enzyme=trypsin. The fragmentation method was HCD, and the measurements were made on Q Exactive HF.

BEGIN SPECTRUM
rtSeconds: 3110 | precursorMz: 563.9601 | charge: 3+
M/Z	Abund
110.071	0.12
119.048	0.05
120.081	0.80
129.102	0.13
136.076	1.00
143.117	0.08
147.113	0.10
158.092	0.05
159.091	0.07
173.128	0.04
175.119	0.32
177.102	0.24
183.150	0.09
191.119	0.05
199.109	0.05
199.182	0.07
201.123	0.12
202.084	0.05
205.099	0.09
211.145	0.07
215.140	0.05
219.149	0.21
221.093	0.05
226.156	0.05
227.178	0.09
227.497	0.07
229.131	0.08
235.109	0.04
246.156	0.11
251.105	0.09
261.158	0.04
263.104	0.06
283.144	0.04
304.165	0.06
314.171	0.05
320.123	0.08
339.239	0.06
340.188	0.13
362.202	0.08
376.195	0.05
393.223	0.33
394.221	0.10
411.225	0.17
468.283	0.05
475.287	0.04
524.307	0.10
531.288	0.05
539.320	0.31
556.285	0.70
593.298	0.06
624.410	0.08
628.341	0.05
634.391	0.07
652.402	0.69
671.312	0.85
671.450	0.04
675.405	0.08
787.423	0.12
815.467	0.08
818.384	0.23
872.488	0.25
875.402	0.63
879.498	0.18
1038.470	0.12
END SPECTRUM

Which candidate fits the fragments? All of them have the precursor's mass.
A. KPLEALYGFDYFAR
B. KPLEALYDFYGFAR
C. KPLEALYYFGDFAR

(A)

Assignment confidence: high, 99%
Interpreted peaks: imm(F) (120.081), imm(Y) (136.076), y1-NH3 (158.092), y1 (175.119), int GF-CO (177.102), int PL-CO (183.150), int GF (205.099), int PL (211.145), int YG (221.093), b2 (226.156), y2-NH3 (229.131), int FD-CO (235.109), y2 (246.156), b5-H2O++ (261.158), int FD (263.104), int LEA (314.171), int GFD (320.123), b3 (339.239), int PLE (340.188), y3-NH3 (376.195), y3 (393.223), int PLEA (411.225), b4 (468.283), int PLEAL (524.307), b5 (539.320), y4 (556.285), a6 (624.410), b6-H2O (634.391), b6 (652.402), y5 (671.312), b7 (815.467), y6 (818.384), b8 (872.488), y7 (875.402), y8 (1038.470)